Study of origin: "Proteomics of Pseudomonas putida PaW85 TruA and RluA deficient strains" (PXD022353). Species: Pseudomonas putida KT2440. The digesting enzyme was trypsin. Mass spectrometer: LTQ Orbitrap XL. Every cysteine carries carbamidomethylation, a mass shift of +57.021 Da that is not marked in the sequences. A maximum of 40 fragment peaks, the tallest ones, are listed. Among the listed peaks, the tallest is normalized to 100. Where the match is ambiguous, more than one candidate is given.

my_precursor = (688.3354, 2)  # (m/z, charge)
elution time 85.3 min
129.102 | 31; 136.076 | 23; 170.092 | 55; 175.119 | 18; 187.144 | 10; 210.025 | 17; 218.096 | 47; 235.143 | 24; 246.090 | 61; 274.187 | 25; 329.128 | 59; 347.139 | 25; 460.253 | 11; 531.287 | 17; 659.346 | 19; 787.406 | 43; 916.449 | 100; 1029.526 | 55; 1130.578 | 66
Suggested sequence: NMTIEQQAGEVR (very high)
Mods: none; Chemical formula: C55H94N18O21S; Theoretical neutral mass: 1374.6562 Da; Share of listed intensity explained: 77%; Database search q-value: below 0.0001; Protein match: Inosine-5'-monophosphate dehydrogenase (guaB, Q88P22); Measured neutral mass: 1374.656 Da; Order not shown by the fragments: N1-M2, G9-E10
Fragment assignments: {"y1": 175.119, "y2": 274.187, "y4": 460.253, "y5": 531.287, "y6": 659.346, "y7": 787.406, "y8": 916.449, "y9": 1029.526, "y10": 1130.578, "b2": 246.090, "b3": 347.139, "b3-H2O": 329.128, "a2": 218.096}